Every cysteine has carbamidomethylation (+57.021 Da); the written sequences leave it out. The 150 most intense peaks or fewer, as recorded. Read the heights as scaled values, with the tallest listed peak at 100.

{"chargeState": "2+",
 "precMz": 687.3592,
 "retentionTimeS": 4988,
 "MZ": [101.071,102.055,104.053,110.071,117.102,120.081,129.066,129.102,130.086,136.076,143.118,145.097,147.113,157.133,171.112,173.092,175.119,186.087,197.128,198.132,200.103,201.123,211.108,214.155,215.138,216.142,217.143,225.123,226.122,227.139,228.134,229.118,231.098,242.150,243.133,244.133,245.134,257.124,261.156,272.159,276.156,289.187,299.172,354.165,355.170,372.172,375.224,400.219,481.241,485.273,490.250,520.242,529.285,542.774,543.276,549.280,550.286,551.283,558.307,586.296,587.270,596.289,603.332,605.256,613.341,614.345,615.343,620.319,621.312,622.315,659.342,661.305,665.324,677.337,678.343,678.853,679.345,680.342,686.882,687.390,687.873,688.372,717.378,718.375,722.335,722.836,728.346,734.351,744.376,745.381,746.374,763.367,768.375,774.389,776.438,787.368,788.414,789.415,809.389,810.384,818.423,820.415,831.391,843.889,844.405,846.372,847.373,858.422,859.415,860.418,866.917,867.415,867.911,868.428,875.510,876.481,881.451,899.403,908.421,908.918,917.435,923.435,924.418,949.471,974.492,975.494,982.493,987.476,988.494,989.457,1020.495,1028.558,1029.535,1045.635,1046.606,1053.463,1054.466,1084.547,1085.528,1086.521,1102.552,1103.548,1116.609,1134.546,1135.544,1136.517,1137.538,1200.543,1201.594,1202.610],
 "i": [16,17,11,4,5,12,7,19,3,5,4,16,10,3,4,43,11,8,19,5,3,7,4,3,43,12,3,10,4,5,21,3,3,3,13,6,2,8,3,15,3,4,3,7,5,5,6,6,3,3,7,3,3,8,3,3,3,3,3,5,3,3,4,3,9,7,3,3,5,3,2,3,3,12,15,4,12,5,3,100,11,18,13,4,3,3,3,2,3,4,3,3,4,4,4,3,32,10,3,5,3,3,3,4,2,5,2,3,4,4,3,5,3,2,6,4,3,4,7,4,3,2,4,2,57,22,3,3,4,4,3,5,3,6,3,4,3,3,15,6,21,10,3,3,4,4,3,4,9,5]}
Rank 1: TAVQWANLDVEK (0.99)
Elemental formula: C61H96N16O20; Monoisotopic mass: 1372.6987 Da; Precursor mass error: +3.8 ppm; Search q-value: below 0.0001; Observed mass: 1372.704 Da; Residues whose order the peaks leave open: T1-A2
Matched peaks:
m/z 974.492: y8
m/z 173.092: b2
m/z 788.414: y7
m/z 975.494: y8 isotope
m/z 1102.552: y9
m/z 129.102: y1-H2O
m/z 102.055: imm E
m/z 101.071: imm Q
m/z 145.097: a2
m/z 1085.528: y9-NH3
m/z 272.159: b3
m/z 717.378: y6
m/z 1103.548: y9 isotope
m/z 147.113: y1
m/z 789.415: y7 isotope
m/z 542.774: y9-H2O 2+
m/z 490.250: y4
m/z 375.224: y3
m/z 400.219: b4
m/z 586.296: b5
m/z 718.375: y6 isotope
m/z 603.332: y5
m/z 130.086: y1-NH3
m/z 276.156: y2
m/z 299.172: internal AVQ
m/z 543.276: y9-H2O 2+ isotope
m/z 1084.547: y9-H2O
m/z 558.307: a5

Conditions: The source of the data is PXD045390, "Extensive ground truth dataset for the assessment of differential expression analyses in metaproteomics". Digestion protease: trypsin. How were the spectra acquired? On Orbitrap Exploris 480, using HCD.